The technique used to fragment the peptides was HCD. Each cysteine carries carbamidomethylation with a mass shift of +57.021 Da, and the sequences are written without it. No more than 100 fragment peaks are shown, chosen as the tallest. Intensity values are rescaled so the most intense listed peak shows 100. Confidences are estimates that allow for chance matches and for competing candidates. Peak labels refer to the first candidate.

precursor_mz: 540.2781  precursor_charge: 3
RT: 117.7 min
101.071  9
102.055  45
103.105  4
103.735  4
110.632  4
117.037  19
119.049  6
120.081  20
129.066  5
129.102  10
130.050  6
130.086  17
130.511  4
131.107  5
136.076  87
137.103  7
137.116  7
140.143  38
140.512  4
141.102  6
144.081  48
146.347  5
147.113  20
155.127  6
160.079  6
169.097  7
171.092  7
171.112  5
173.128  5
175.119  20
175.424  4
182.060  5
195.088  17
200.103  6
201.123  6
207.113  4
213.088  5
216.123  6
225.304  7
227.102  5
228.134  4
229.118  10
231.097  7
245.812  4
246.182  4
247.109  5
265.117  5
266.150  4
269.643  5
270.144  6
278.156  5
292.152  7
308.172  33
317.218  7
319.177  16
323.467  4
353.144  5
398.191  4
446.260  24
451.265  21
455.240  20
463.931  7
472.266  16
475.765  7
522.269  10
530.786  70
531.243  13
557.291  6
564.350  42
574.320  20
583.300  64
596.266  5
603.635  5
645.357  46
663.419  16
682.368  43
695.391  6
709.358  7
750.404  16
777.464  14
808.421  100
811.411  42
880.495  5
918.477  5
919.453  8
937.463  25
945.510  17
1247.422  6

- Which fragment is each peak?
  y1 at 147.113, y2 at 246.182, y3 at 317.218, y4 at 446.260, y5 at 574.320, y6 at 645.357, y7 at 808.421, y8 at 937.463, b2 at 195.088, b3 at 308.172, b4 at 455.240, b5 at 583.300, b5^2 at 292.152, b6 at 682.368, b7 at 811.411, y1-H2O at 129.102, y1-NH3 at 130.086, y5-NH3 at 557.291, y8-H2O at 919.453, internal AV at 171.112, internal AQ at 200.103, internal VE-CO at 201.123, internal QV at 228.134, internal VE at 229.118, imm Q at 101.071, imm E at 102.055, imm F at 120.081, imm Y at 136.076

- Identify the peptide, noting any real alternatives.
  1. GHLFQVEYAQEAVK (0.99)